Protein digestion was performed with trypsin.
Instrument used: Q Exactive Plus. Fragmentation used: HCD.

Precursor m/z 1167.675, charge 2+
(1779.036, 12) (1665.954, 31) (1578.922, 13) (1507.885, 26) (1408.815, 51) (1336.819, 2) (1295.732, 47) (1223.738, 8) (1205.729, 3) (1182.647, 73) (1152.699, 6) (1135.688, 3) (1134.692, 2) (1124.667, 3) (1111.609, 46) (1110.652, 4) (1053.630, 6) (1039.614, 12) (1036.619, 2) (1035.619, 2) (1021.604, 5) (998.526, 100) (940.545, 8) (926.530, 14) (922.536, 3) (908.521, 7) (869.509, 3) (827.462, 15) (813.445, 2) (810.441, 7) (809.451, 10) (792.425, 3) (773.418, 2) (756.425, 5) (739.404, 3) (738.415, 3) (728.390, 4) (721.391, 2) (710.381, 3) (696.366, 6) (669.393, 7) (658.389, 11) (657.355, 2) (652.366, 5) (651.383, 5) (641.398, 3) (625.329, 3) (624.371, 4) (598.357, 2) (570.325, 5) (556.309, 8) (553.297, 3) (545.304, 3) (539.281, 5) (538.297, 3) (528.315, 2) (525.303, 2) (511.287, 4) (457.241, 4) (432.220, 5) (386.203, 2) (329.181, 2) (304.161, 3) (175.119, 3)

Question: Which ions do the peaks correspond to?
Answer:
- y1 +R, 175.119
- y2 +E, 304.161
- y3 +Q, 432.220
- y4 +L, 545.304
- y5 +L, 658.389
- y6 +D, 773.418
- y8 +PQ, 998.526
- y9 +L, 1111.609
- y10 +A, 1182.647
- y11 +I, 1295.732
- y12 +L, 1408.815
- y13 +V, 1507.885
- y14 +A, 1578.922
- y15 +S, 1665.954
- y16 +L, 1779.036
- b4, 329.181
- b6 +NL, 556.309
- b7 +L, 669.393
- b8 +S, 756.425
- b9 +A, 827.462
- b10 +V, 926.530
- b11 +L, 1039.614
- b12 +I, 1152.699
- b13 +A, 1223.738
- b14 +L, 1336.819
- b6-H2O, 538.297
- b6-NH3, 539.281
- b7-H2O, 651.383
- b7-NH3, 652.366
- b8-H2O, 738.415
- b8-NH3, 739.404
- b9-H2O, 809.451
- b9-NH3, 810.441
- b10-H2O, 908.521
- b11-H2O, 1021.604
- b12-H2O, 1134.692
- b13-H2O, 1205.729
- a6, 528.315
- a7, 641.398
- internal-GTNL, 386.203
- b12-H2O+i, 1135.688

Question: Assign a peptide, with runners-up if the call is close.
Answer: VAGTNLLSAVLIALPQDLLQER
How sure: very high

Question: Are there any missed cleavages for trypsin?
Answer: Zero missed sites.

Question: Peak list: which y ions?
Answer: y1, y2, y3, y4, y5, y6, y8, y9, y10, y11, y12, y13, y14, y15 and y16.

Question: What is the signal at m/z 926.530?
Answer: Ion b10 is the peak at m/z 926.530: the first 10 residues (VAGTNLLSAV), charge 1+.